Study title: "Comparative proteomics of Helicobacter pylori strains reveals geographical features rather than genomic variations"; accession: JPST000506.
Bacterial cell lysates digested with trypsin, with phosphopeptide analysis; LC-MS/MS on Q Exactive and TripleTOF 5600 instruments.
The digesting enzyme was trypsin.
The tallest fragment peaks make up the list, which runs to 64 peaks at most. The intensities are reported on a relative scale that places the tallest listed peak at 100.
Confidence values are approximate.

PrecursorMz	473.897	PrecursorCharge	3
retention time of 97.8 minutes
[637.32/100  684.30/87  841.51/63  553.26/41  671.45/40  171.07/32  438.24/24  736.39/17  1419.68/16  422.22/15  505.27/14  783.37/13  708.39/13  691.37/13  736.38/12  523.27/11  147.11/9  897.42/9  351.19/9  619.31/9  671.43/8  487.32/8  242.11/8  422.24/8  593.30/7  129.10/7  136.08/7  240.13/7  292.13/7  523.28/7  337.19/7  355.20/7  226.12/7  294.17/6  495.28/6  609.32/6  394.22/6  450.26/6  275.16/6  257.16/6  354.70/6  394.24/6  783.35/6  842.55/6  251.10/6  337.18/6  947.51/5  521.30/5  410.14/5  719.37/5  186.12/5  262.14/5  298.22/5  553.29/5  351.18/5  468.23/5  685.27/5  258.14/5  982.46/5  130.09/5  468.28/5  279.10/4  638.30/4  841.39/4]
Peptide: RHGATNVMDYQK, 99%
Modifications: none
Calculated monoisotopic mass: 1418.6725 Da
Cleavages seen: 9 of 11
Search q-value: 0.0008
Source protein: Glutamate--tRNA ligase (gltX, A0AAD1DCI7)
Position in protein: 242-253
Order not shown by the fragments: R1-H2, Y10-Q11
Fragment matches:
[637.32/100(b6)  684.30/87(y5)  841.51/63(none)  553.26/41(y4)  671.45/40(none)  171.07/32(none)  438.24/24(y3)  736.39/17(b7)  1419.68/16(precursor)  422.22/15(b4)  505.27/14(b5-H2O)  783.37/13(y6)  708.39/13(a7)  691.37/13(none)  736.38/12(none)  523.27/11(b5)  147.11/9(y1)  897.42/9(y7)  351.19/9(b3)  619.31/9(b6-H2O)  671.43/8(none)  487.32/8(none)  242.11/8(none)  422.24/8(none)  593.30/7(none)  129.10/7(y1-H2O)  136.08/7(immonium Y)  240.13/7(none)  292.13/7(int. YQ)  523.28/7(none)  337.19/7(none)  355.20/7(none)  226.12/7(none)  294.17/6(b2)  495.28/6(a5)  609.32/6(a6)  394.22/6(none)  450.26/6(none)  275.16/6(none)  257.16/6(y2-H2O)  354.70/6(none)  394.24/6(none)  783.35/6(none)  842.55/6(none)  251.10/6(none)  337.18/6(none)  947.51/5(none)  521.30/5(none)  410.14/5(int. MDY)  719.37/5(none)  186.12/5(none)  262.14/5(b5++)  298.22/5(none)  553.29/5(none)  351.18/5(none)  468.23/5(none)  685.27/5(none)  258.14/5(y2-NH3)  982.46/5(b9)  130.09/5(y1-NH3)  468.28/5(none)  279.10/4(none)  638.30/4(none)  841.39/4(none)]